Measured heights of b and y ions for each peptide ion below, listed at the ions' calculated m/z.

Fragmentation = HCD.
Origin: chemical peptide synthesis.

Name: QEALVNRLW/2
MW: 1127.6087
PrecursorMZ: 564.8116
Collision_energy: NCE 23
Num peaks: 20
205.097 30 y1
258.108 28 b2
318.181 11 y2
329.146 16 b3
344.200 1 y5²⁺
400.742 7 y6²⁺
406.225 2 b7²⁺
436.261 7 y7²⁺
442.230 13 b4
462.767 10 b8²⁺
474.282 10 y3
500.782 1 y8²⁺
541.298 8 b5
588.325 100 y4
687.394 89 y5
800.478 27 y6
811.442 4 b7
871.515 45 y7
924.526 7 b8
1000.557 3 y8

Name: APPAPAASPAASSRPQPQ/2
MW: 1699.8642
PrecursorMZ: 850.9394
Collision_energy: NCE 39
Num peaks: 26
147.076 4 y1
169.097 100 b2
244.129 33 y2
266.150 95 b3
337.187 29 b4
434.240 7 b5
469.241 9 y4
505.277 7 b6
519.770 2 y10²⁺
576.314 2 b7
625.342 4 y5
663.346 1 b8
682.849 3 y14²⁺
712.374 5 y6
766.894 1 y16²⁺
799.406 9 y7
815.421 12 y17²⁺
870.443 8 y8
941.480 6 y9
1038.533 63 y10
1125.565 29 y11
1196.602 19 y12
1267.639 12 y13
1364.692 76 y14
1435.729 16 y15
1532.782 51 y16

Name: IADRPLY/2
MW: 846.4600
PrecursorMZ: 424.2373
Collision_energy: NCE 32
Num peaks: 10
182.081 6 y1
185.128 5 b2
277.158 1 b5²⁺
392.218 9 y3
456.257 4 b4
548.319 15 y4
553.309 5 b5
663.346 42 y5
666.393 4 b6
734.383 100 y6

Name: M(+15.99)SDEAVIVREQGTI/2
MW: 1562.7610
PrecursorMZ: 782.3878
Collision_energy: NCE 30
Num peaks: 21
132.102 5 y1
233.150 9 y2
235.075 37 b2
350.102 21 b3
479.144 29 b4
550.181 36 b5
637.806 4 b11²⁺
649.250 22 b6
703.373 42 y6
762.334 9 b7
802.442 60 y7
861.402 4 b8
915.526 100 y8
1014.594 66 y9
1017.503 4 b9
1085.631 45 y10
1146.546 8 b10
1214.674 18 y11
1274.604 5 b11
1329.701 15 y12
1416.733 6 y13

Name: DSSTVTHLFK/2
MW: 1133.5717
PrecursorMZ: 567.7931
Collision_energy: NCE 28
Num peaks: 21
147.113 30 y1
203.066 41 b2
290.098 5 b3
294.181 34 y2
372.724 4 y6²⁺
391.146 9 b4
407.265 21 y3
423.248 19 y7²⁺
466.764 65 y8²⁺
490.214 3 b5
510.280 33 y9²⁺
544.324 24 y4
591.262 4 b6
645.372 100 y5
728.321 13 b7
744.440 69 y6
841.405 25 b8
845.488 74 y7
932.520 75 y8
988.473 20 b9
1019.552 3 y9

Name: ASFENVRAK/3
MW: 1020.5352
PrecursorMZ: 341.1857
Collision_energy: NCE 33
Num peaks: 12
147.113 9 y1
159.076 12 b2
218.150 7 y2
294.185 4 y5²⁺
358.706 7 y6²⁺
374.251 19 y3
432.240 5 y7²⁺
473.319 27 y4
475.756 2 y8²⁺
587.362 91 y5
716.405 100 y6
863.473 3 y7

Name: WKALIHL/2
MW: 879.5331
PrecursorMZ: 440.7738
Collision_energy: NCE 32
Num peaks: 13
132.102 6 y1
269.161 100 y2
315.182 6 b2
347.734 4 y6²⁺
375.227 3 b6²⁺
382.245 18 y3
386.219 5 b3
495.329 10 y4
499.303 2 b4
566.366 67 y5
612.387 3 b5
694.461 30 y6
749.446 3 b6

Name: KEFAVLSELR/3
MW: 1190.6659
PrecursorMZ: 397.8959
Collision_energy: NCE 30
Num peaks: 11
175.119 17 y1
252.642 2 y4²⁺
258.145 13 b2
288.203 39 y2
405.213 7 b3
417.246 16 y3
476.250 32 b4
504.278 100 y4
575.319 36 b5
617.362 33 y5
716.430 2 y6

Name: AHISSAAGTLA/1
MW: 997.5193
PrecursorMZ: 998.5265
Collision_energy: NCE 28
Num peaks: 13
209.103 71 b2
322.187 80 b3
409.219 42 b4
496.251 26 b5
503.282 7 y6
567.289 70 b6
638.326 100 b7
677.346 10 y8
695.347 47 b8
790.430 8 y9
796.395 80 b9
909.479 73 b10
927.489 14 y10

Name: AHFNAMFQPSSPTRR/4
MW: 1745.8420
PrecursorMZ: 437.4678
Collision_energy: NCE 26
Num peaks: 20
175.119 5 y1
209.103 3 b2
265.164 1 y4²⁺
267.484 6 y7³⁺
308.680 2 y5²⁺
352.196 5 y6²⁺
356.172 2 b3
400.722 100 y7²⁺
464.752 13 y8²⁺
470.215 5 b4
529.320 2 y4
538.286 38 y9²⁺
541.252 31 b5
603.806 3 y10²⁺
616.353 1 y5
658.298 1 b12²⁺
672.292 22 b6
703.385 2 y6
800.437 2 y7
819.361 5 b7

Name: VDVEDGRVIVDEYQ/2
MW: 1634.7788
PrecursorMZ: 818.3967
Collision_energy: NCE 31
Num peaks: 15
147.076 5 y1
215.103 70 b2
310.140 5 y2
314.171 40 b3
443.214 20 b4
558.241 12 b5
599.309 2 b11²⁺
615.262 45 b6
1021.531 32 y8
1078.553 100 y9
1193.580 98 y10
1197.611 2 b11
1322.622 55 y11
1421.691 10 y12
1536.718 5 y13

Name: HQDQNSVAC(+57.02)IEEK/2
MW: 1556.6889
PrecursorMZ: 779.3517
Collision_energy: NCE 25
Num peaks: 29
147.113 24 y1
266.125 100 b2
276.155 50 y2
381.152 32 b3
405.198 34 y3
440.699 5 b8²⁺
509.210 13 b4
518.282 22 y4
520.714 6 b9²⁺
577.256 5 b10²⁺
623.253 15 b5
641.778 6 b11²⁺
678.313 32 y5
706.299 3 b12²⁺
710.285 11 b6
710.822 54 y12²⁺
749.350 58 y6
809.354 34 b7
848.418 14 y7
880.391 31 b8
935.450 19 y8
1040.421 25 b9
1049.493 17 y9
1153.505 28 b10
1177.552 25 y10
1282.548 37 b11
1292.579 91 y11
1411.591 20 b12
1420.637 20 y12